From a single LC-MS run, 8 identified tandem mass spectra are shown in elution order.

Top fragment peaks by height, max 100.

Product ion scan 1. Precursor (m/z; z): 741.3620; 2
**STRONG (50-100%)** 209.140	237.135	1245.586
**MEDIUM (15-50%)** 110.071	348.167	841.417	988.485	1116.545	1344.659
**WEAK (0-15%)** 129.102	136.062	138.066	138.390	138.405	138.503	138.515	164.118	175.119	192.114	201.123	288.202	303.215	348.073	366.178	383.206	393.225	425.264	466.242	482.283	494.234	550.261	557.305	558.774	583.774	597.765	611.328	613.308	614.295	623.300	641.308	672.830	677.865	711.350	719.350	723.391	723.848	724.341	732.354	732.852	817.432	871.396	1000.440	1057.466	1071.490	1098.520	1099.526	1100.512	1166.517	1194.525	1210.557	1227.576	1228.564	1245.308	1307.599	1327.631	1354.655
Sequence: HVEQFTEEGHLR (near certain, 99%)
Calculated monoisotopic mass: 1480.7059 Da | Intensity explained: 91% | Protein: Isocitrate dehydrogenase [NADP] (Celly_0015, F0RFA8) | Residues: 585-596 | Taxon: Cellulophaga lytica
What each peak is:
| m/z | ion |
|---|---|
| 110.07 | imm. H |
| 175.12 | y1+ |
| 209.14 | a2+ |
| 237.14 | b2+ |
| 288.20 | y2+ |
| 348.17 | b3-H2O+ |
| 366.18 | b3+ |
| 425.26 | y3+ |
| 466.24 | a4+ |
| 482.28 | y4+ |
| 494.23 | b4+ |
| 550.26 | y9-NH3++ |
| 558.77 | y9++ |
| 597.77 | b10++ |
| 611.33 | y5+ |
| 613.31 | a5+ |
| 614.30 | y10-H2O++ |
| 623.30 | y10++ |
| 641.31 | b5+ |
| 672.83 | y11++ |
| 724.34 | b6-H2O+ |
| 732.35 | parent-H2O++ |
| 732.85 | parent-NH3++ |
| 841.42 | y7+ |
| 871.40 | b7+ |
| 988.49 | y8+ |
| 1000.44 | b8+ |
| 1057.47 | b9+ |
| 1098.52 | y9-H2O+ |
| 1099.53 | y9-NH3+ |
| 1116.55 | y9+ |
| 1166.52 | a10+ |
| 1194.53 | b10+ |
| 1227.58 | y10-H2O+ |
| 1228.56 | y10-NH3+ |
| 1245.59 | y10+ |
| 1307.60 | b11+ |
| 1327.63 | y11-NH3+ |
| 1344.66 | y11+ |

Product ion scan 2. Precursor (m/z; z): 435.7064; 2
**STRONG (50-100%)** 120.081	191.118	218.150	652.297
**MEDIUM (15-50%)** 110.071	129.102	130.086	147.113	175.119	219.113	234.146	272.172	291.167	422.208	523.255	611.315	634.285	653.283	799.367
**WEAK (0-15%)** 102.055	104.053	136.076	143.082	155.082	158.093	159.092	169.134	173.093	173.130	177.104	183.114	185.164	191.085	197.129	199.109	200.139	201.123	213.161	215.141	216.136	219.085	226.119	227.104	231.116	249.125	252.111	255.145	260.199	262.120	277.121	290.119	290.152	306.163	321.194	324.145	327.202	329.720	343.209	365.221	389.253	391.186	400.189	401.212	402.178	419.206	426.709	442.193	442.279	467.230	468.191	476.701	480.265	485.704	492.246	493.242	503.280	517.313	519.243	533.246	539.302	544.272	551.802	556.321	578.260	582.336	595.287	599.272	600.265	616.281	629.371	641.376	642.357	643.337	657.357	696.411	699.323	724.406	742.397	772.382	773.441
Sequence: AFETMGSK (near certain, 99%)
Calculated monoisotopic mass: 869.3953 Da | Intensity explained: 50% | Protein: Peptidase M16 domain protein (Celly_2535, F0RIK8) | Residues: 864-871 | Taxon: Cellulophaga lytica
What each peak is:
| m/z | ion |
|---|---|
| 102.06 | imm. E |
| 104.05 | imm. M |
| 120.08 | imm. F |
| 129.10 | y1-H2O+ |
| 130.09 | y1-NH3+ |
| 147.11 | y1+ |
| 191.12 | a2+ |
| 216.14 | y2-H2O+ |
| 219.11 | b2+ |
| 234.15 | y2+ |
| 249.13 | int. FE-CO |
| 277.12 | int. FE |
| 290.12 | int. TMG |
| 291.17 | y3+ |
| 391.19 | y7-H2O++ |
| 400.19 | y7++ |
| 422.21 | y4+ |
| 523.26 | y5+ |
| 634.29 | y6-H2O+ |
| 652.30 | y6+ |
| 799.37 | y7+ |

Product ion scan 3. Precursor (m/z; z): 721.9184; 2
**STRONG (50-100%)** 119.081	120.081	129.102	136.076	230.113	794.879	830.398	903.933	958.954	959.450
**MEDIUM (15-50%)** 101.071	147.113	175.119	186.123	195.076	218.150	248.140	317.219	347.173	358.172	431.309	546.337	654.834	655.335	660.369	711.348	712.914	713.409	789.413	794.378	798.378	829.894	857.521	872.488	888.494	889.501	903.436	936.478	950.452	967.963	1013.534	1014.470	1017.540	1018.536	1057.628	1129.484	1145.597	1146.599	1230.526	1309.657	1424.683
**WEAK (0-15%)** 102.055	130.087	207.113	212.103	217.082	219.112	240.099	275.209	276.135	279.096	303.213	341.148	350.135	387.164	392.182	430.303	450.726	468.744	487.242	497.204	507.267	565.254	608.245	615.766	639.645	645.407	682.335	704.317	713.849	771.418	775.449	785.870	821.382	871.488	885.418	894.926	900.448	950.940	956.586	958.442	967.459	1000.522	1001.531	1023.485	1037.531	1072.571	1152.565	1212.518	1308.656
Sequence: EAGKTVNEAIIVAK (near certain, 99%)
Calculated monoisotopic mass: 1441.8140 Da | Intensity explained: 19% | Protein: Chaperone protein ClpB (clpB, F0R9X4) | Residues: 84-97 | Taxon: Cellulophaga lytica
What each peak is:
| m/z | ion |
|---|---|
| 102.06 | a1+ |
| 129.10 | y1-H2O+ |
| 130.09 | y1-NH3+ |
| 147.11 | y1+ |
| 218.15 | y2+ |
| 230.11 | a3+ |
| 240.10 | b3-H2O+ |
| 317.22 | y3+ |
| 430.30 | y4+ |
| 450.73 | b9++ |
| 507.27 | b10++ |
| 712.91 | parent-H2O++ |
| 713.41 | parent-NH3++ |
| 857.52 | y8+ |
| 900.45 | b9+ |
| 956.59 | y9+ |
| 1013.53 | b10+ |
| 1057.63 | y10+ |
Looks chimeric with: TQQFAYDYQENEVDKKR, 3+, precursor 721.35. Ions: y1+ 175.12, y2+ 303.21, b3+ 358.17, y3+ 431.31, y4+ 546.34, y5+ 645.41, y7+ 888.49, y8+ 1017.54, y9+ 1145.60, y10+ 1308.66

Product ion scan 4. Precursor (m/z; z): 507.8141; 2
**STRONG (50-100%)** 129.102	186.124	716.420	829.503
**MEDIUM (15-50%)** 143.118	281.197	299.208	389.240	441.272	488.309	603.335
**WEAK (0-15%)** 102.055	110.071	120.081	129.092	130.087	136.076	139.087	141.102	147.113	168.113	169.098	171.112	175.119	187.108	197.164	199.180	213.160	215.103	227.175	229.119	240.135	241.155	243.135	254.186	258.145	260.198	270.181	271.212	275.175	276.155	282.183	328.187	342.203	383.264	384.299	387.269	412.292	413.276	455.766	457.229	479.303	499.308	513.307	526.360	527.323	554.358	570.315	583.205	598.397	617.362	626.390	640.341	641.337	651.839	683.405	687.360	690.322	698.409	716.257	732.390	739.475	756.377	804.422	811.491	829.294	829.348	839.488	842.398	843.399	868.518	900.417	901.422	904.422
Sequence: GKIIDVIEK (near certain, 99%)
Calculated monoisotopic mass: 1013.6121 Da | Intensity explained: 81% | Protein: Protein GrpE (grpE, F0RHR0) | Residues: 160-168 | Taxon: Cellulophaga lytica
What each peak is:
| m/z | ion |
|---|---|
| 102.06 | imm. E |
| 129.10 | y1-H2O+ |
| 130.09 | y1-NH3+ |
| 147.11 | y1+ |
| 168.11 | b2-H2O+ |
| 169.10 | b2-NH3+ |
| 186.12 | b2+ |
| 187.11 | int. DV-CO |
| 199.18 | int. II-CO |
| 213.16 | int. VI |
| 215.10 | int. DV |
| 227.18 | int. II |
| 229.12 | int. ID |
| 243.14 | int. IE |
| 258.15 | y2-H2O+ |
| 271.21 | a3+ |
| 276.16 | y2+ |
| 281.20 | b3-H2O+ |
| 282.18 | b3-NH3+ |
| 299.21 | b3+ |
| 328.19 | int. IDV |
| 342.20 | int. IID |
| 384.30 | a4+ |
| 389.24 | y3+ |
| 412.29 | b4+ |
| 441.27 | int. IIDV |
| 457.23 | int. DVIE |
| 479.30 | y8++ |
| 488.31 | y4+ |
| 527.32 | b5+ |
| 598.40 | a6+ |
| 603.34 | y5+ |
| 626.39 | b6+ |
| 698.41 | y6-H2O+ |
| 716.42 | y6+ |
| 739.48 | b7+ |
| 811.49 | y7-H2O+ |
| 829.50 | y7+ |
| 868.52 | b8+ |

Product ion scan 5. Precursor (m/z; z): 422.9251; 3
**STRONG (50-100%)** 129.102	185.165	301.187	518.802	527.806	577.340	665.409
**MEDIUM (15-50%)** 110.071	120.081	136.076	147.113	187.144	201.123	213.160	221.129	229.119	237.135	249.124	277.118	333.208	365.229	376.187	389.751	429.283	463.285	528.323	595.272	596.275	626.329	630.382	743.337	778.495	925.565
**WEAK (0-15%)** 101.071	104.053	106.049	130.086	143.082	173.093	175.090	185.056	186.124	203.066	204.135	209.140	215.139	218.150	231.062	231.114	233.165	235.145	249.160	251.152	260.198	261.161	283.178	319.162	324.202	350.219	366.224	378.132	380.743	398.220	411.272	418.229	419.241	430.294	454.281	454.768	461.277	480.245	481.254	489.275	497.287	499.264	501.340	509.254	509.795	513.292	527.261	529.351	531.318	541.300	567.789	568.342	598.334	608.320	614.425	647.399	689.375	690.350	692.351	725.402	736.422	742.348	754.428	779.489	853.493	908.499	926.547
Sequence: IVEFLHVKPGK (near certain, 99%)
Calculated monoisotopic mass: 1265.7496 Da | Intensity explained: 63% | Protein: Elongation factor P (efp, F0RCQ1) | Residues: 22-32 | Taxon: Cellulophaga lytica
What each peak is:
| m/z | ion |
|---|---|
| 110.07 | imm. H |
| 120.08 | imm. F |
| 129.10 | y1-H2O+ |
| 130.09 | y1-NH3+ |
| 147.11 | y1+ |
| 185.17 | a2+ |
| 186.12 | y2-H2O+ |
| 201.12 | int. VE-CO |
| 204.14 | y2+ |
| 209.14 | int. HV-CO |
| 213.16 | b2+ |
| 229.12 | int. VE |
| 233.17 | int. FL-CO |
| 237.14 | int. HV |
| 249.12 | int. EF-CO |
| 251.15 | int. LH |
| 261.16 | int. FL |
| 277.12 | int. EF |
| 283.18 | y3-H2O+ |
| 301.19 | y3+ |
| 333.21 | y6++ |
| 350.22 | int. LHV |
| 365.23 | int. HVK |
| 376.19 | int. VEF |
| 389.75 | y7++ |
| 398.22 | int. FLH |
| 411.27 | y4-H2O+ |
| 429.28 | y4+ |
| 454.77 | y8-NH3++ |
| 461.28 | a4+ |
| 463.29 | y8++ |
| 489.28 | b4+ |
| 497.29 | int. FLHV |
| 518.80 | y9-H2O++ |
| 527.26 | int. EFLH |
| 527.81 | y9++ |
| 577.34 | y10++ |
| 665.41 | y6+ |
| 778.50 | y7+ |
| 925.57 | y8+ |

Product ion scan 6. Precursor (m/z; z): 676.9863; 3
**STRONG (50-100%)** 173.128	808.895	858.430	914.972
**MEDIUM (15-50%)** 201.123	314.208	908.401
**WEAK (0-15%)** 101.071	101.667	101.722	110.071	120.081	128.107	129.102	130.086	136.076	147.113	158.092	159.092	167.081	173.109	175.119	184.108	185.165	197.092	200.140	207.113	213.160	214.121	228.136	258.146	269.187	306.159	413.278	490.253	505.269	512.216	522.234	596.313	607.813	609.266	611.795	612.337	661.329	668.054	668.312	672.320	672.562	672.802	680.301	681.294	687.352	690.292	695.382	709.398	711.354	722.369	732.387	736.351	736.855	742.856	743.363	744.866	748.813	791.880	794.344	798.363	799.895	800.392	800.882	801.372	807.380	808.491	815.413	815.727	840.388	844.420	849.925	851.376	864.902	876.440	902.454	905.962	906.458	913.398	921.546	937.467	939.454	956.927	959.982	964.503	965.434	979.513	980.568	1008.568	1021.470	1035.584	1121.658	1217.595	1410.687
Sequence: VNSDEYVQDGEEGLYRR (very likely, 90%)
Calculated monoisotopic mass: 2027.9185 Da | Intensity explained: 12% | Protein: Cytochrome c domain-containing protein (Celly_0453, F0R9G6) | Residues: 921-937 | Taxon: Cellulophaga lytica
What each peak is:
| m/z | ion |
|---|---|
| 101.07 | imm. Q |
| 136.08 | imm. Y |
| 158.09 | y1-NH3+ |
| 175.12 | y1+ |
| 197.09 | b2-NH3+ |
| 214.12 | b2+ |
| 490.25 | y8++ |
| 611.80 | y10++ |
| 661.33 | y11++ |
| 742.86 | y12++ |
| 743.36 | y12++ isotope |
| 798.36 | y13-H2O++ |
| 807.38 | y13++ |
| 864.90 | y14++ |
| 908.40 | y15++ |
| 956.93 | y16-NH3++ |
| 965.43 | y16++ |
| 979.51 | y8+ |
Looks chimeric with: TVLVQDRPVLGGNASSEMR, 3+, precursor 677.02. Ions: b2+ 201.12, y2+ 306.16, b3+ 314.21, b4+ 413.28, y4+ 522.23, y5+ 609.27, y6+ 680.30, y7+ 794.34, y10+ 1021.47, y12+ 1217.60

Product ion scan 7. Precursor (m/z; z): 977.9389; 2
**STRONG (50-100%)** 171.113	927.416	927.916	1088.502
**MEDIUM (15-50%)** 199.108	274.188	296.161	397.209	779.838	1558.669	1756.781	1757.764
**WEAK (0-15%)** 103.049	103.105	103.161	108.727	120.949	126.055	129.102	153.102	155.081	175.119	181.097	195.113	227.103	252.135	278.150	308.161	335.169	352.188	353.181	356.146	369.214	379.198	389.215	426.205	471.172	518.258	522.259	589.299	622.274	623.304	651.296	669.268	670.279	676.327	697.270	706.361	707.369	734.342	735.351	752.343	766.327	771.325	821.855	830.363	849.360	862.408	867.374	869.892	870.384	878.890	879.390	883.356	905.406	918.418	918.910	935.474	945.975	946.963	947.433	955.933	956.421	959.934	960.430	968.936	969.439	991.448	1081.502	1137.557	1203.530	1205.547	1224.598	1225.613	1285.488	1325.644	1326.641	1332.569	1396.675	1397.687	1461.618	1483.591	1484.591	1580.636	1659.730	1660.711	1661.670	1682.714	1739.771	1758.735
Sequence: TPPTPEEDPEWSAEDVR (near certain, 99%)
Calculated monoisotopic mass: 1953.8592 Da | Intensity explained: 80% | Protein: Zinc-dependent metalloprotease (Celly_0681, F0RBB3) | Residues: 356-372 | Taxon: Cellulophaga lytica
What each peak is:
| m/z | ion |
|---|---|
| 171.11 | a2+ |
| 175.12 | y1+ |
| 181.10 | b2-H2O+ |
| 195.11 | int. PP |
| 199.11 | b2+ |
| 227.10 | int. PE |
| 274.19 | y2+ |
| 278.15 | b3-H2O+ |
| 296.16 | b3+ |
| 356.15 | int. PEE |
| 369.21 | a4+ |
| 379.20 | b4-H2O+ |
| 389.22 | y3+ |
| 397.21 | b4+ |
| 471.17 | int. PEED |
| 518.26 | y4+ |
| 522.26 | int. PPTPE |
| 589.30 | y5+ |
| 623.30 | b6+ |
| 651.30 | int. PPTPEE |
| 676.33 | y6+ |
| 697.27 | int. PEEDPE |
| 734.34 | b7-H2O+ |
| 752.34 | b7+ |
| 771.33 | y13-NH3++ |
| 779.84 | y13++ |
| 821.86 | y14-NH3++ |
| 830.36 | y14++ |
| 849.36 | b8-H2O+ |
| 862.41 | y7+ |
| 867.37 | b8+ |
| 878.89 | y15++ |
| 879.39 | y15++ isotope |
| 918.42 | y16-H2O++ |
| 918.91 | y16-NH3++ |
| 927.42 | y16++ |
| 927.92 | y16++ isotope |
| 968.94 | parent-H2O++ |
| 969.44 | parent-H2O++ isotope |
| 991.45 | y8+ |
| 1088.50 | y9+ |
| 1203.53 | y10+ |
| 1332.57 | y11+ |
| 1461.62 | y12+ |
| 1558.67 | y13+ |
| 1659.73 | y14+ |
| 1756.78 | y15+ |

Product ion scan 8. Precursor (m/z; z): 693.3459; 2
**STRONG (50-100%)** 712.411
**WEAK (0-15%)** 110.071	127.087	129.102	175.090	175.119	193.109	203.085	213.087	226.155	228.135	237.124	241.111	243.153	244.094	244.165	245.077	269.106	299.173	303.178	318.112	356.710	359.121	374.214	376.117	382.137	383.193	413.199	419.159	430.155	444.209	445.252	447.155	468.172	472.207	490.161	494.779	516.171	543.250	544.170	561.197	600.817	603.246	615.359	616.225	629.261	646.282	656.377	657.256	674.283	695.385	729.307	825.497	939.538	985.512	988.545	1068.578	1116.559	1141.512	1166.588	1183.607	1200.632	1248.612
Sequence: AMDENLPGLAAQR (near certain, 99%)
Calculated monoisotopic mass: 1384.6769 Da | Intensity explained: 74% | Protein: Periplasmic chaperone PpiD (Celly_0796, F0RCF1) | Residues: 509-521 | Taxon: Cellulophaga lytica
What each peak is:
| m/z | ion |
|---|---|
| 175.09 | a2+ |
| 175.12 | y1+ |
| 203.09 | b2+ |
| 228.14 | int. NL |
| 244.09 | int. EN |
| 245.08 | int. DE |
| 303.18 | y2+ |
| 318.11 | b3+ |
| 356.71 | y7++ |
| 359.12 | int. DEN |
| 374.21 | y3+ |
| 376.12 | int. MDE |
| 419.16 | a4+ |
| 445.25 | y4+ |
| 447.16 | b4+ |
| 472.21 | int. DENL |
| 490.16 | int. MDEN |
| 544.17 | b5-NH3+ |
| 561.20 | b5+ |
| 615.36 | y6+ |
| 646.28 | a6+ |
| 657.26 | b6-NH3+ |
| 674.28 | b6+ |
| 695.39 | y7-NH3+ |
| 712.41 | y7+ |
| 825.50 | y8+ |
| 939.54 | y9+ |
| 1068.58 | y10+ |
| 1166.59 | y11-NH3+ |
| 1183.61 | y11+ |

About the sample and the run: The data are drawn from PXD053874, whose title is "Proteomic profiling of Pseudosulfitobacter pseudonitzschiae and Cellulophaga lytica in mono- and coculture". Organisms in this study: Cellulophaga lytica and Pseudosulfitobacter pseudonitzschiae. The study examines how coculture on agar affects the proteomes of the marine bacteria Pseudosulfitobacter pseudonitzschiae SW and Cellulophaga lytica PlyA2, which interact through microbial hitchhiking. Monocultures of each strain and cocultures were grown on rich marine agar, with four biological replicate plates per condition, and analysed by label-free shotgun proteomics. Sample details: material: cells from agar colonies; medium: RMAR agar (1.2% agar). Proteolytic enzyme: trypsin. The instrument was Orbitrap Exploris 480, and the fragmentation method was HCD.